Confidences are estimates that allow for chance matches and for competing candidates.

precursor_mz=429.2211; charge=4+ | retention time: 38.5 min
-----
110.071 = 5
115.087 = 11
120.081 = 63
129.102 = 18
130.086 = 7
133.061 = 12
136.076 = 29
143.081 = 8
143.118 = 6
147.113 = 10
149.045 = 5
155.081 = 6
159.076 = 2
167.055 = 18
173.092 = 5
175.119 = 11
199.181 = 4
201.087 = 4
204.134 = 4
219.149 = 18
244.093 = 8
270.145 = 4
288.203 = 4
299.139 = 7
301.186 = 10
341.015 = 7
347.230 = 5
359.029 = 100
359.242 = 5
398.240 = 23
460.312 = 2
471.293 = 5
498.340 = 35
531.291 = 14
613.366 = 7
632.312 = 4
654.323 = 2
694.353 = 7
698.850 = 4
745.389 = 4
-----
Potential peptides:
- FVAAEEEKFHQPPGK (0.90)
Mods: none
Calculated monoisotopic mass: 1712.8522 Da
Explained intensity: 33%
Cleavages seen: 5 of 14
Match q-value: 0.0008
Protein: Phosphotransferase (hxk1, Q8H0Q2)
Protein positions: 154-168
Protein's organism: Solanum lycopersicum
Order taken from the database: F1-A3, A4-Q11
What each peak is:
  110.071 Imm-H
  120.081 Imm-F
  129.102 y1-H2O
  130.086 y1-NH3
  147.113 y1
  204.134 y2
  219.149 a2
  301.186 y3
  398.240 y4
  654.323 y11-H2O(2+)
  698.850 y12(2+)

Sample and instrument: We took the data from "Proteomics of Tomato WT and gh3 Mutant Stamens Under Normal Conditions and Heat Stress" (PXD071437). Organism: Solanum lycopersicum. Experimental condition: strain: Micro-Tom; material: stamens from 10 mm floral buds. Proteins were proteolysed with trypsin. Analysis was carried out on Q Exactive.